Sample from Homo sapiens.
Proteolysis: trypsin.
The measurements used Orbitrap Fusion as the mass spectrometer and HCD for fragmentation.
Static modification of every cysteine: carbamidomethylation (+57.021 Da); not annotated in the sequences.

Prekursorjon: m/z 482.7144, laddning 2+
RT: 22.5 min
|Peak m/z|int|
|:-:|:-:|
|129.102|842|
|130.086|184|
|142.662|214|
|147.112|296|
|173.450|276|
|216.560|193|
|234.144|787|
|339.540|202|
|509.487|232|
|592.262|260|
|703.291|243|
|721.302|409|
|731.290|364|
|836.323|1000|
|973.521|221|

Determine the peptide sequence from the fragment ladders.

For the precursor at m/z 482.7144 in charge state 2+, the neutral mass is 963.414 Da.

Starting from water plus a proton (19.018), the y series reads from the C-terminus:
y1 147.112: +128.094 = K
y2 234.144: +87.032 = S
y ion 592.262: +358.118 = an open gap
y ion 721.302: +129.040 = E
y ion 836.323: +115.021 = D
The whole peptide (MH+) lies 128.10 above the last y ion, matching K

Putting the steps together: KDE<gap 358.118>SK. This is not a full sequence.

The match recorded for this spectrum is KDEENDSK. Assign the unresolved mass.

Gap 358.118 -> END (358.112)
Its calculated mass is 963.415 Da, and the precursor gives 963.414.

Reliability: 0.99
Annotated peaks: 147.112: y1, 234.144: y2, 592.262: y5, 721.302: y6, 836.323: y7, 731.290: b6, 129.102: y1-H2O, 130.086: y1-NH3, 703.291: y6-H2O